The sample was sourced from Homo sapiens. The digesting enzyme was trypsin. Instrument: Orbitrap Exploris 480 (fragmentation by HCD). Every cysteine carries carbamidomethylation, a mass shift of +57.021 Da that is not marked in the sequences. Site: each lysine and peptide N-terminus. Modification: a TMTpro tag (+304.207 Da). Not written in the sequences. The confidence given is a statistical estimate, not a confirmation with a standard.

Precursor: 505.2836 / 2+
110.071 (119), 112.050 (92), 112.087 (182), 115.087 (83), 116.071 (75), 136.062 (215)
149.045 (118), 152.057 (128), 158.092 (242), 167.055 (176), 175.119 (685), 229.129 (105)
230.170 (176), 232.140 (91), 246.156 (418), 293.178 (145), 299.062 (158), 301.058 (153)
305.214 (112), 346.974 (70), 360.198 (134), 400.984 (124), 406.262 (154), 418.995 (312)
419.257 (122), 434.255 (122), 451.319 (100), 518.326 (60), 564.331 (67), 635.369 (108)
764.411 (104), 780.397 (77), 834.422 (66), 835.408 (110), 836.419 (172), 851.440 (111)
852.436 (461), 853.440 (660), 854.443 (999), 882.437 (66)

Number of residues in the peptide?
It has 7 residues.

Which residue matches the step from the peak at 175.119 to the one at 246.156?
The residue mass of alanine (A) is 71.037, which matches the gap of 71.037.

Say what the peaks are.
175.119 [y1 +R], 246.156 [y2 +A], 635.369 [b4], 764.411 [b5 +E], 158.092 [y1-NH3], 229.129 [y2-NH3], 112.087 [imm. R-NH3], 305.214 [whole tag]

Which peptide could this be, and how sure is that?
ASATEAR (fairly confident)